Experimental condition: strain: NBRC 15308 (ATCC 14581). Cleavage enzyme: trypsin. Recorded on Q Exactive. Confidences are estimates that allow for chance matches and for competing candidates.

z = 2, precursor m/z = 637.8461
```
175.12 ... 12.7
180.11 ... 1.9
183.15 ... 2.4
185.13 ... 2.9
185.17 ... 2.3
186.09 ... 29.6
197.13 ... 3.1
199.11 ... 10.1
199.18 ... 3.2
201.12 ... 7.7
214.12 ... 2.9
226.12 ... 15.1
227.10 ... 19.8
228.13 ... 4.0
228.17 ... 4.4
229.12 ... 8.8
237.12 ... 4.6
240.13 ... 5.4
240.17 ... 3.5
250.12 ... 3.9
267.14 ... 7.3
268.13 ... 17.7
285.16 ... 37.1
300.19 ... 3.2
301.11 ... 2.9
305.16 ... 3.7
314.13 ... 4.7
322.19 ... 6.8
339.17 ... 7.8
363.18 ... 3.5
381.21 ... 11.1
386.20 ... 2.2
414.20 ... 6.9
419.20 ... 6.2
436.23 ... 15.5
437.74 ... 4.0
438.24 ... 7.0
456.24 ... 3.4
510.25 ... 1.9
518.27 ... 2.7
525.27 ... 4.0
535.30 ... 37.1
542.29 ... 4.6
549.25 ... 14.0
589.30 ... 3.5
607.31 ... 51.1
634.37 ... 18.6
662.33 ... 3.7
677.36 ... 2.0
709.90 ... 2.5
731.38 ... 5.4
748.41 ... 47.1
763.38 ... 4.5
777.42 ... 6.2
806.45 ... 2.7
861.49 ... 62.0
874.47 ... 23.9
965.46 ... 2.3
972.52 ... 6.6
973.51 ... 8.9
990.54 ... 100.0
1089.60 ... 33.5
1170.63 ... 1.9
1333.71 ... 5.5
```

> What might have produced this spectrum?
NAVELNVVNFR
P(correct): 0.99

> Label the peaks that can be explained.
990.54 -> y8, 861.49 -> y7, 748.41 -> y6, 285.16 -> b3, 535.30 -> y4, 1089.60 -> y9, 186.09 -> b2, 634.37 -> y5, 268.13 -> b3-NH3, 436.23 -> y3, 175.12 -> y1, 973.51 -> y8-NH3, 229.12 -> int VE, 201.12 -> int VE-CO, 267.14 -> b3-H2O, 414.20 -> b4, 322.19 -> y2, 972.52 -> y8-H2O, 419.20 -> y3-NH3, 731.38 -> y6-NH3, 228.13 -> int LN, 305.16 -> y2-NH3, 456.24 -> int VELN, 214.12 -> int NV, 518.27 -> y4-NH3, 386.20 -> a4, 510.25 -> b5-NH3
Another precursor seems to contribute: VKTYEAIVKGENIPEPGIPESFK/4 at m/z 637.09, with 228.17 -> b2, 381.21 -> y3, 607.31 -> y5, 777.42 -> y7, 874.47 -> y8